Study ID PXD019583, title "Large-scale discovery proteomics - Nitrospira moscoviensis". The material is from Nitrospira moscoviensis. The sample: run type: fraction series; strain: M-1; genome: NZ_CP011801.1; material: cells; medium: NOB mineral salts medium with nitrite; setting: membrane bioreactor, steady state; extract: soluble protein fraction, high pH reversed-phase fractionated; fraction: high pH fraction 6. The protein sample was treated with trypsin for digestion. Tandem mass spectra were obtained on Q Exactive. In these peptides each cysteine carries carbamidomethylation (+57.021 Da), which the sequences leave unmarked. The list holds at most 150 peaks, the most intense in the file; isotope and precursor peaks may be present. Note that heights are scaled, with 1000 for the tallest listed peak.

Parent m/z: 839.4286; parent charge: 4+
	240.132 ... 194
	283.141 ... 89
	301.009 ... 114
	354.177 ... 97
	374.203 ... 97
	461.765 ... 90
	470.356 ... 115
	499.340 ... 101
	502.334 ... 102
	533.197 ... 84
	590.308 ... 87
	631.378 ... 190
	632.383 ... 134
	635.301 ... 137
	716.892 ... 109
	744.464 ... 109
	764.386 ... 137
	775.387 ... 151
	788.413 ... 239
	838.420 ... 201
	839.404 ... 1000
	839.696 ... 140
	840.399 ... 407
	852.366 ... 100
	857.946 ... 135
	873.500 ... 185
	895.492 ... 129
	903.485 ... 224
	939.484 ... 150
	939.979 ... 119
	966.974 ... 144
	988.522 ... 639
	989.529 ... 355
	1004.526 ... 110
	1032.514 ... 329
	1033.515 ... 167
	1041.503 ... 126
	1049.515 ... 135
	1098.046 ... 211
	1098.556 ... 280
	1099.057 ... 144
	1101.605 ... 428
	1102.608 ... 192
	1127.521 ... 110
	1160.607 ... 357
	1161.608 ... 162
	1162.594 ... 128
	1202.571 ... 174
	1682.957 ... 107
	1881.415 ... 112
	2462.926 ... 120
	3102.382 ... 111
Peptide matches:
* GSLPYRNPFKPGYYGEANNKIDELETLIR 0.90
Elemental formula: C152H232N40O46 | Mass error: -5.7 ppm | Explained intensity: 54% | Bond coverage: 12 of 28 | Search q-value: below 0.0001 | Protein match: Putative Tn7-like transposition protein C (NITMOv2_0118, A0A0K2G6J0) | Species: Nitrospira moscoviensis | Residues the ladder does not order: G1-N7, P8-F9, G12-Y13, G15-K20, T26-R29
Annotation: 502.334: y4 | 631.378: y5 | 744.464: y6 | 873.500: y7 | 988.522: y8 | 1101.605: y9 | 857.946: y15 2+ | 939.484: y16 2+ | 1049.515: y18 2+ | 1098.046: y19 2+ | 788.413: b7 | 1032.514: b9 | 1160.607: b10 | 240.132: b3-H2O | 1004.526: a9 | 374.203: internal-LPY | 775.387: internal-PYRNPF | 632.383: y5 13C | 939.979: y16 2+ 13C | 989.529: y8 13C | 1033.515: b9 13C | 1098.556: y19 2+ 13C | 1099.057: y19 2+ 13C2 | 1102.608: y9 13C | 1161.608: b10 13C